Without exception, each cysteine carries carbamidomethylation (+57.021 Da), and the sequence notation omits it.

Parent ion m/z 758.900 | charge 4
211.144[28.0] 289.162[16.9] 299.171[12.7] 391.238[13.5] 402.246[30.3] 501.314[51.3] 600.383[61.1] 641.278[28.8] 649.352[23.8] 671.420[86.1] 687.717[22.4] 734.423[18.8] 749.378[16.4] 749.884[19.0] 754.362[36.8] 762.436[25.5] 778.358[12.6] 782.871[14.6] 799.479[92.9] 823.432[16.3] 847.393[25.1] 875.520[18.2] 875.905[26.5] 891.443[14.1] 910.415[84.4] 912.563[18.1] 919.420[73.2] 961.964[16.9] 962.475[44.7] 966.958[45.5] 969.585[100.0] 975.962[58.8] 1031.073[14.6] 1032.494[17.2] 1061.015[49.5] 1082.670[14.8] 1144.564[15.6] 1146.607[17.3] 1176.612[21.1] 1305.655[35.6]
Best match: VSIGHQAM[Oxidation]LHGCTVGEGSLIGIQAVVLNR
Confidence: 99%
Bonds covered: 14 of 28
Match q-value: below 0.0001
Protein match: Carbonic anhydrase / acetyltransferase (H16_A1192, Q0KCD8)
Protein positions: 78-106
Order not fixed by the main ion series: V1-V14, N28-R29
Peaks accounted for: 969.585 (y9), 799.479 (y7), 671.420 (y6), 910.415 (b18-H2O²⁺), 919.420 (b18²⁺), 600.383 (y5), 975.962 (b19²⁺), 501.314 (y4), 1061.015 (b21²⁺), 966.958 (b19-H2O²⁺), 754.362 (b14²⁺), 402.246 (y3), 875.905 (b17²⁺), 847.393 (b16²⁺), 912.563 (y8), 289.162 (y2), 1082.670 (y10), 782.871 (b15²⁺), 299.171 (int GIQ)

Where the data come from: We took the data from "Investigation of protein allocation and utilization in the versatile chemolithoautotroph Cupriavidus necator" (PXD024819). The biological material was derived from Cupriavidus necator H16. Digestion: trypsin. The instrument was Q Exactive HF, and the fragmentation method was HCD.